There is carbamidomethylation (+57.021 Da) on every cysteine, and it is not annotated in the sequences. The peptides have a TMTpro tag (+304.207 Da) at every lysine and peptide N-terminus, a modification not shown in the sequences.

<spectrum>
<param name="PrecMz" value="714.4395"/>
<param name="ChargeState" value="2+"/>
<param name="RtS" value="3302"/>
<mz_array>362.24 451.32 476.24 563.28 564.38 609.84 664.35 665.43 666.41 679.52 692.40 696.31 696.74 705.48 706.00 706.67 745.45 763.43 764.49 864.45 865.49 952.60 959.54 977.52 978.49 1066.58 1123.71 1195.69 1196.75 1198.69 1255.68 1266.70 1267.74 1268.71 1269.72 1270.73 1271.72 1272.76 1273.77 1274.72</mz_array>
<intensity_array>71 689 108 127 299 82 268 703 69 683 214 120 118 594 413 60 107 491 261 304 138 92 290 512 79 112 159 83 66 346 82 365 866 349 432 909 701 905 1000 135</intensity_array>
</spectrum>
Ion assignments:
451.32 → y(1)
564.38 → y(2)
665.43 → y(3)
764.49 → y(4)
952.60 → y(6)
1066.58 → y(7)
362.24 → b(1)
476.24 → b(2)
563.28 → b(3)
664.35 → b(4)
763.43 → b(5)
864.45 → b(6)
977.52 → b(7)
745.45 → b(5)-H2O
959.54 → b(7)-H2O
705.48 → precursor-H2O 2+
666.41 → y(3) isotope
978.49 → b(7) isotope
Sequences that fit:
1. GNSTVTLK (prob. 99%)
Modifications: only the fixed ones; Molecular formula: C50[13C]14H112N12[15N]4O19; Calculated monoisotopic mass: 1426.8641 Da; Precursor mass error: +0.3 ppm; Explained intensity: 39%; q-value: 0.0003; Observed mass: 1426.864 Da

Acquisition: Taxonomy: Streptomyces formicae. Sample conditions: material: whole-cell biomass; medium: SFM agar; time: 5 days growth. enzyme=trypsin. Measured on Orbitrap Eclipse (CID). Fragment m/z values are accurate only to about 0.5.